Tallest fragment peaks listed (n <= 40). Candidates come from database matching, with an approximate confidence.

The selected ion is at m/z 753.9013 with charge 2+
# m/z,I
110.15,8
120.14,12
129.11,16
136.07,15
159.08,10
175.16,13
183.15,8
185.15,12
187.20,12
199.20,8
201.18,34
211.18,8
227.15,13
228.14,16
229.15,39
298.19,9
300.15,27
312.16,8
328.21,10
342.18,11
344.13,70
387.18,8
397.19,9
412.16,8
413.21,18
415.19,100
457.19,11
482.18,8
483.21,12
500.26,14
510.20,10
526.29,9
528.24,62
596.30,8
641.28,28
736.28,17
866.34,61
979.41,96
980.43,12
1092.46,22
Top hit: DLDAILIPGGFGYR (confidence 90%)
Modifications: none | Precursor error: +0.1 ppm | Share of listed intensity explained: 72% | Bonds covered: 6 of 13 | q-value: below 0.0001
Marked peaks:
m/z 120.14: immonium F
m/z 136.07: immonium Y
m/z 175.16: y_1
m/z 201.18: a_2
m/z 211.18: b_2-18
m/z 229.15: b_2
m/z 344.13: b_3
m/z 387.18: a_4
m/z 397.19: b_4-18
m/z 415.19: b_4
m/z 500.26: a_5
m/z 510.20: b_5-18
m/z 528.24: b_5
m/z 641.28: b_6
m/z 736.28: y_7-17 or b_7-18
m/z 866.34: y_8
m/z 979.41: y_9
m/z 980.43: y_9 isotope
m/z 1092.46: y_10

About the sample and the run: The specimen is from Salmonella phage SPN3US. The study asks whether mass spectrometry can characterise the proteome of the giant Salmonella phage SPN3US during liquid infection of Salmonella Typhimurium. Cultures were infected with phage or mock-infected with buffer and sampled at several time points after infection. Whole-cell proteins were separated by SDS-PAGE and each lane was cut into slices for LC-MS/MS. Recorded for this sample: material: cells; medium: M9CA medium with glucose. For digestion, trypsin was used. The instrument in this experiment was Orbitrap Fusion Lumos. MS2 resolution: low (0.5 m/z tolerance).